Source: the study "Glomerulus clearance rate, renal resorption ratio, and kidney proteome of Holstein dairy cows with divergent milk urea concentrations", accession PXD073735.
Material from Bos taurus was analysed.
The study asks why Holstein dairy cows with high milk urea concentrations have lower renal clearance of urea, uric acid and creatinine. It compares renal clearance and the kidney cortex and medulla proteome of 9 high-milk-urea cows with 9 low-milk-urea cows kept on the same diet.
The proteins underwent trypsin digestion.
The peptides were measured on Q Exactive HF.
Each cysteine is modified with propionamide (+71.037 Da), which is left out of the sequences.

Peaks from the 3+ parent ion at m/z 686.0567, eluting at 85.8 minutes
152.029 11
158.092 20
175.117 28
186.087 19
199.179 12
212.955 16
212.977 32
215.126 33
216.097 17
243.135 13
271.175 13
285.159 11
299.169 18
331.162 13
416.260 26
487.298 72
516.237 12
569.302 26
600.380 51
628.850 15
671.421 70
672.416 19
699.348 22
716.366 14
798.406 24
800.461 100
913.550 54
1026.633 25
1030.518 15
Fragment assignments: 800.461 y7+, 487.298 y4+, 671.421 y6+, 913.550 y8+, 600.380 y5+, 175.117 y1+, 569.302 b6+, 416.260 y3+, 1026.633 y9+, 798.406 b8-NH3+, 699.348 b7-NH3+, 158.092 a2+, 186.087 b2+, 299.169 b3+, 216.097 internal-SQ, 1030.518 b10+, 716.366 b7+, 271.175 a3+, 243.135 internal-LE
Likeliest peptide: NALGNVFVSQLLEALAQLR
Probability: 0.99
Runners-up: none
PTMs: none
Calculated monoisotopic mass: 2055.1477 Da
Mass error: +0.3 ppm
Share of listed intensity explained: 78%
Cleavages seen: 12 of 18
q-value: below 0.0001
Residues the ladder does not order: N1-A2, G4-V6, V8-Q10, Q17-L18